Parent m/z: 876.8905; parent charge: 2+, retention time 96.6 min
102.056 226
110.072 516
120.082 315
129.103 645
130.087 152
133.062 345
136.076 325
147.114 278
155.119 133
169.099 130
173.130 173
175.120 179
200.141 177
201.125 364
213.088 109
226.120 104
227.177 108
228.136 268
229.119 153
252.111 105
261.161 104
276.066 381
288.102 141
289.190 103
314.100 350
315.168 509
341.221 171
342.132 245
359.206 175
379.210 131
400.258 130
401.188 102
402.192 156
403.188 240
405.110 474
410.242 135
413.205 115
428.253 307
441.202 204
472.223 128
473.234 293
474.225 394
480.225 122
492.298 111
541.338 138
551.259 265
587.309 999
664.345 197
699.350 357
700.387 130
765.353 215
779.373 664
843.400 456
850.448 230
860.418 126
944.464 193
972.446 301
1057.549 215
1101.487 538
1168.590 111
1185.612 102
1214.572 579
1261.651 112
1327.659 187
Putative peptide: DC(cam)EYQLDEIPDEVK - 0.99
Modifications: carbamidomethylation on C2
Formula: C74H113N17O30S
Calculated mass: 1751.7560 Da
Precursor mass error: +6.0 ppm
Matched intensity: 29%
From protein: Lon protease homolog, mitochondrial (PIM1, Q5A6N1)
Location: 1015-1028
Peak identities: 102.056 imm. E, 129.103 y1-H2O+, 130.087 y1-NH3+, 136.076 imm. Y, 147.114 y1+, 276.066 b2+, 342.132 internal PDE, 405.110 b3+, 441.202 internal PDEV, 587.309 y5+, 700.387 y6+, 944.464 y8+, 1057.549 y9+, 1168.590 y10-NH3+, 1185.612 y10+

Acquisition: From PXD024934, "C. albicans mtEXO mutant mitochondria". Derived from Candida albicans. Isolated mitochondria; filter-aided sample preparation with trypsin digestion on 30 kDa spin filters; LC-MS/MS on an LTQ Orbitrap Elite. Conditions of this sample: material: isolated mitochondria; extract: FASP trypsin digest. Proteins were cut into peptides with trypsin. The instrument in this experiment was LTQ Orbitrap Elite; ions were fragmented by HCD.